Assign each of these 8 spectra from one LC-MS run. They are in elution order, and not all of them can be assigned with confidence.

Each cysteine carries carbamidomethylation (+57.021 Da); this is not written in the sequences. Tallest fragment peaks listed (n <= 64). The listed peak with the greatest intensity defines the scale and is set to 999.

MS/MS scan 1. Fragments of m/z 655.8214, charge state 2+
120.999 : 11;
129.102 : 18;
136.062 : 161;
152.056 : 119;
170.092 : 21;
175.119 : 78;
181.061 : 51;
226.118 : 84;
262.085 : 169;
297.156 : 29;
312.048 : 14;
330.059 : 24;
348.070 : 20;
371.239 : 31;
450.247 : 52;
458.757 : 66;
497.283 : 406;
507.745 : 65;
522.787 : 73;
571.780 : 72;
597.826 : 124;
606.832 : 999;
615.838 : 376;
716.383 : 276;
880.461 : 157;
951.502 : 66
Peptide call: APGAPPRS[+79.9663]PPQR [highly likely]
Assignments: prec-H3PO4++ = 606.832, y4 = 497.283, b8-H3PO4 = 716.383, b3 = 226.118, y1 = 175.119, y10-H3PO4++ = 522.787, y10++ = 571.780, y8-H3PO4++ = 458.757, y8++ = 507.745, b4 = 297.156

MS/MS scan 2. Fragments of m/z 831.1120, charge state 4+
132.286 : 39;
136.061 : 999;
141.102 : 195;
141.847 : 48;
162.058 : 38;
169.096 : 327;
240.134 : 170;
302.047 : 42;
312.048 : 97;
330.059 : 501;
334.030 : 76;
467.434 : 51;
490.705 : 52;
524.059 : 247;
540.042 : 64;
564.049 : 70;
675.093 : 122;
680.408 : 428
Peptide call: APAASEGNHTDGAEEAAGSCAQAPSHS[+79.9663]PPNKPK [about even]; APAASEGNHTDGAEEAAGSCAQAPS[+79.9663]HSPPNKPK [less likely]
The peaks do not settle the modification site.
Assignments, taking the likeliest candidate: y6 = 680.408, b2 = 169.096, a2 = 141.102, b3 = 240.134

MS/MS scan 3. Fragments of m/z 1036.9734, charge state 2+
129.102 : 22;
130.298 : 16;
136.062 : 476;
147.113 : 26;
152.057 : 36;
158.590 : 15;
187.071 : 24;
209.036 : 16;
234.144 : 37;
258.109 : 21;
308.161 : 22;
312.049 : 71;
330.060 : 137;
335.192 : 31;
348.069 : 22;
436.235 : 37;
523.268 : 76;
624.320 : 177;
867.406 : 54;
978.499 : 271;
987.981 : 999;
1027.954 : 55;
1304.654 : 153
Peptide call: LGAGEGGEASVS[+79.9663]PEKTSTTSK [more likely than not]; LGAGEGGEAS[+79.9663]VSPEKTSTTSK [less likely]
The peaks do not settle the modification site.
Assignments, taking the likeliest candidate: prec-H3PO4++ = 987.981, y9 = 978.499, y6 = 624.320, y13-H3PO4 = 1304.654, y5 = 523.268, prec-H2O++ = 1027.954, y18-H3PO4++ = 867.406, y2 = 234.144, y4 = 436.235, y3 = 335.192, y1 = 147.113, internal-GE = 187.071, y1-H2O = 129.102, internal-AGE = 258.109

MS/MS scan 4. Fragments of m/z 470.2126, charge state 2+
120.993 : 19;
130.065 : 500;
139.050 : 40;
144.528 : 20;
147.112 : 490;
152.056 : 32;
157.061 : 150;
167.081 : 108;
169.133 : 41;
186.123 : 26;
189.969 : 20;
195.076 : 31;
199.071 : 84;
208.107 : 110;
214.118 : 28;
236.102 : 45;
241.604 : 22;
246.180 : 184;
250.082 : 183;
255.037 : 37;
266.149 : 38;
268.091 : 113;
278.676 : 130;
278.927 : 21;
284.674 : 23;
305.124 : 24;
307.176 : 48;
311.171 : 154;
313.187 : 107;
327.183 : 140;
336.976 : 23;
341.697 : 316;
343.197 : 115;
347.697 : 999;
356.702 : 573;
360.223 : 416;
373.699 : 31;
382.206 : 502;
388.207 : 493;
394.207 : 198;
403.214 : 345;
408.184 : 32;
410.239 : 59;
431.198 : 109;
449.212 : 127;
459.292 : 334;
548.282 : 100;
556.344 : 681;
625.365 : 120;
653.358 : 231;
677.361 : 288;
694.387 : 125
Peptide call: [+42.0106]-SSS[+79.9663]PVNVK [almost certain]
Assignments: y5 = 556.344, y7-H3PO4++ = 356.702, y1 = 147.112, y3 = 360.223, y4 = 459.292, y2 = 246.180, internal-PVN = 311.171, y5++ = 278.676, y6-H3PO4 = 625.365, y3-NH3 = 343.197, y6-H3PO4++ = 313.187, b2-H2O = 199.071, internal-PVNV = 410.239

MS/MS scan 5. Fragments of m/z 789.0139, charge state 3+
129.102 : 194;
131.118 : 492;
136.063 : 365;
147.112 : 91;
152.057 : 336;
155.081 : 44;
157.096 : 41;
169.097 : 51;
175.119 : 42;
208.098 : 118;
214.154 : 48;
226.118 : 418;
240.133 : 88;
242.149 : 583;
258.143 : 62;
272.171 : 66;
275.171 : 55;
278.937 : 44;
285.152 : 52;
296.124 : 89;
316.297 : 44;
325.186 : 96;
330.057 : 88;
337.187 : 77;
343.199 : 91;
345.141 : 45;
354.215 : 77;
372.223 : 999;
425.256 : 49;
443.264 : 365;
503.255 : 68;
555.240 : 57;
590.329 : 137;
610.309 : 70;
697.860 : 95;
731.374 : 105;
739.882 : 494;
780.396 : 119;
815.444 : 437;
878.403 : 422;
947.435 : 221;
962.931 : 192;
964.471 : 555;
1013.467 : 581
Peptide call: LQTATMETSRS[+79.9663]PS[+79.9663]PQFAPQK [less likely]; LQTAT[+79.9663]METSRSPS[+79.9663]PQFAPQK [less likely]; LQTAT[+79.9663]METSRS[+79.9663]PSPQFAPQK [less likely]; LQTATMETS[+79.9663]RSPS[+79.9663]PQFAPQK [less likely]
The peaks do not settle the modification site.
Assignments, taking the likeliest candidate: y3 = 372.223, b2 = 242.149, y18-H3PO4++ = 1013.467, y7 = 815.444, internal-PQ = 226.118, y4 = 443.264, y1-H2O = 129.102, y17-H3PO4++ = 962.931, y5 = 590.329, b3-H2O = 325.186, y1 = 147.112, b3 = 343.199, y3-H2O = 354.215, y2-NH3 = 258.143, y2 = 275.171, internal-AP = 169.097, a2 = 214.154

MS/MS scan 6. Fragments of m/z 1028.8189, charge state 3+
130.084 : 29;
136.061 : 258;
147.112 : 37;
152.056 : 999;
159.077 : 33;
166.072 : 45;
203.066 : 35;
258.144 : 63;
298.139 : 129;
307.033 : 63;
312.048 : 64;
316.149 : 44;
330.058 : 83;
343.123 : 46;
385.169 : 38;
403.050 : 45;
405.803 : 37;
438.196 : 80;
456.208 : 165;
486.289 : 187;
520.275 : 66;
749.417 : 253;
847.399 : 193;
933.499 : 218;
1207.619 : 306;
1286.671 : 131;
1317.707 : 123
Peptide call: DSISAVSSEKVS[+79.9663]PSKSPSLSPSPPS[+79.9663]PLEK [less likely]; DSISAVSSEKVSPSKS[+79.9663]PSLSPSPPS[+79.9663]PLEK [less likely]; DSISAVSSEKVSPSKSPSLS[+79.9663]PSPPS[+79.9663]PLEK [less likely]; DSISAVSSEKVSPS[+79.9663]KSPSLSPSPPS[+79.9663]PLEK [less likely]
The peaks do not settle the modification site.
Assignments, taking the likeliest candidate: y7-H3PO4 = 749.417, y9-H3PO4 = 933.499, y7 = 847.399, y4 = 486.289, b5-H2O = 456.208, b3-H2O = 298.139, y13-H3PO4 = 1317.707, y2-H2O = 258.144, b3 = 316.149, b4-H2O = 385.169, y1 = 147.112, b2 = 203.066, internal-SA = 159.077, y1-NH3 = 130.084

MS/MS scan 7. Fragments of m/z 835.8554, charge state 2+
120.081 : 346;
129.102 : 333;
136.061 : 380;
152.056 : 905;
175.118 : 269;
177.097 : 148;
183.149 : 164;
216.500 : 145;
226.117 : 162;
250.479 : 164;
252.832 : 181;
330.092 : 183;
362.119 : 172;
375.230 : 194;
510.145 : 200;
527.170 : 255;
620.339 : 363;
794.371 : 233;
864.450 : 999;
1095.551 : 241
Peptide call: [-17.0265]-QENGDLS[+79.9663]PFSGTSLR [highly likely]
Assignments: y8 = 864.450, y6 = 620.339, imm F = 120.081, y1 = 175.118, b5 = 527.170, b5-NH3 = 510.145, y3 = 375.230

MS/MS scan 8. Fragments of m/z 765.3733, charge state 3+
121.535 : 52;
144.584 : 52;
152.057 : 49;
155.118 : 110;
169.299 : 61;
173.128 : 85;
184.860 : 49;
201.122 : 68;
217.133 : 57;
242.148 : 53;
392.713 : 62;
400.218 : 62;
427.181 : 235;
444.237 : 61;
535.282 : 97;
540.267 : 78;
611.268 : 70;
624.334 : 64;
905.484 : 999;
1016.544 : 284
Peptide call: SIEDLQPPSALS[+79.9663]APFTNSLAR [less likely]; S[+79.9663]IEDLQPPSALSAPFTNSLAR [less likely]; SIEDLQPPS[+79.9663]ALSAPFTNSLAR [less likely]
The peaks do not settle the modification site.
Assignments, taking the likeliest candidate: y8 = 905.484, b4-H2O = 427.181, a2 = 173.128, b5-H2O = 540.267, b2 = 201.122, y8-H2O++ = 444.237, internal-LQ = 242.148

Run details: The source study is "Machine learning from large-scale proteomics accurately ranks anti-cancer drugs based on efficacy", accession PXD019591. Sample from Homo sapiens. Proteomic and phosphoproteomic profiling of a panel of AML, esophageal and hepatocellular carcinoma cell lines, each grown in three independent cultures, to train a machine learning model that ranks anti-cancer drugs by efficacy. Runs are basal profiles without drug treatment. Proteins were digested with trypsin. Spectra were acquired on Q Exactive Plus.